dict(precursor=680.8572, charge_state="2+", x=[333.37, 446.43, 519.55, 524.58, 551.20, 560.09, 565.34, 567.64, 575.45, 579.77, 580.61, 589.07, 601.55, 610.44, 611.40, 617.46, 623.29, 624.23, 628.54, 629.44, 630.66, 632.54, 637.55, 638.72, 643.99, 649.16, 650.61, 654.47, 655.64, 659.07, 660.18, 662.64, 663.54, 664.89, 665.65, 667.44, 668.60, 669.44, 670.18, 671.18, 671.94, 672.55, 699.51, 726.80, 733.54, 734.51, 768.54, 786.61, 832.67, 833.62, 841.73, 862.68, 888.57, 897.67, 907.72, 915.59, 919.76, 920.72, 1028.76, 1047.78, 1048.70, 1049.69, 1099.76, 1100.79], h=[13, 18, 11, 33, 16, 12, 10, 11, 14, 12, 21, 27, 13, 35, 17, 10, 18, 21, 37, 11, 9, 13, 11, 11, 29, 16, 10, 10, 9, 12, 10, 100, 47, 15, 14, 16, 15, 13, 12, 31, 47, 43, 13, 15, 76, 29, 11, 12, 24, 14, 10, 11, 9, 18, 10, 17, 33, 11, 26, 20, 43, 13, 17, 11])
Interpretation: ALQESVASELASR - confident
Theoretical neutral mass: 1359.6994 Da; Mass error: +0.3 ppm; Residues the ladder does not order: A1-L2, S12-R13
Fragment matches:
y3: 333.37
y4: 446.43
y5: 575.45
y11^2+: 589.07
b6-H2O: 610.44
b6-H2O isotope: 611.40
b6: 628.54
b6 isotope: 629.44
y6: 662.64
y6 isotope: 663.54
precursor-H2O^2+: 671.94
b7: 699.51
y7: 733.54
y7 isotope: 734.51
b8-H2O: 768.54
b8: 786.61
y8: 832.67
y8 isotope: 833.62
b9-H2O: 897.67
b9: 915.59
y9: 919.76
y9 isotope: 920.72
b10: 1028.76
y10: 1048.70
y10 isotope: 1049.69
b11: 1099.76
b11 isotope: 1100.79

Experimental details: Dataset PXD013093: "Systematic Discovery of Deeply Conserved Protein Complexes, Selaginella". Sampled organism(s): Selaginella moellendorffii. Sample conditions: run type: fraction series; material: green tissue; extract: native protein extract, size exclusion chromatography; fraction: SEC fraction 05. Enzymatic digestion was performed using trypsin. The instrument was Orbitrap Fusion Lumos. Fragment tolerance: 0.5 m/z.